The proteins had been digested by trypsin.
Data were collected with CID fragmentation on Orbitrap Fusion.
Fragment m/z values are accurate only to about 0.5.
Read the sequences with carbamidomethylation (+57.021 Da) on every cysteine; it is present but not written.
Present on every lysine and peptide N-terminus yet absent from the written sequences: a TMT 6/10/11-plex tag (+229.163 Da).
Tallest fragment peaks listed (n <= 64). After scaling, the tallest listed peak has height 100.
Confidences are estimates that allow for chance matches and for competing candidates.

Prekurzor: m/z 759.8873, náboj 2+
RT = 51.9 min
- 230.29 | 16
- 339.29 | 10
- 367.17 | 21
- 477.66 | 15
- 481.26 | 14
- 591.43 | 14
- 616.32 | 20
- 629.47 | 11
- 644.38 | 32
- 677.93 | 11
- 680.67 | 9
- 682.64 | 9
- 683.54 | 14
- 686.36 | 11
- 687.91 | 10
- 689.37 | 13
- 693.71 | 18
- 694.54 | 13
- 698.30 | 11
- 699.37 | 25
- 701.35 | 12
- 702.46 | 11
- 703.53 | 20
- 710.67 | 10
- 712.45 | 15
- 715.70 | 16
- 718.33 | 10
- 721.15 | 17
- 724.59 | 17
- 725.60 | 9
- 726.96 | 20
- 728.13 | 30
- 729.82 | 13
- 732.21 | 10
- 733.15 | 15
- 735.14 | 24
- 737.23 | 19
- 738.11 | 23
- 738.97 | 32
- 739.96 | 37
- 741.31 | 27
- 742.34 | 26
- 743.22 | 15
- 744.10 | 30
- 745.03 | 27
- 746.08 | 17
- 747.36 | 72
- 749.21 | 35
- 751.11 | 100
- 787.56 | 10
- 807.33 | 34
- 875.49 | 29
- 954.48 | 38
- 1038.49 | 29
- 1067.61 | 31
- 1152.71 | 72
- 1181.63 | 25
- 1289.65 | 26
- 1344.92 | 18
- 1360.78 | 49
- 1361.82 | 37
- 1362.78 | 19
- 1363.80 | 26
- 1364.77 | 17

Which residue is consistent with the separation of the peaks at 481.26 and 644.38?
The interval measures 163.12 and matches tyrosine (Y), residue mass 163.06.

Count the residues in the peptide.
9 amino acid residues.

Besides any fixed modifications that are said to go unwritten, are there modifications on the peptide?
No, none to report.

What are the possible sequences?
{"HNYYFINYR": "very high"}

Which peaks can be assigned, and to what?
712.45: y_5
875.49: y_6 +Y
1038.49: y_7 +Y
1152.71: y_8 +N
367.17: b_1 +H
481.26: b_2 +N
644.38: b_3 +Y
807.33: b_4 +Y
954.48: b_5 +F
1067.61: b_6 +I
1181.63: b_7 +N
339.29: a_1
616.32: a_3
751.11: p-H2O++

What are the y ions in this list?
y5, y6, y7 and y8.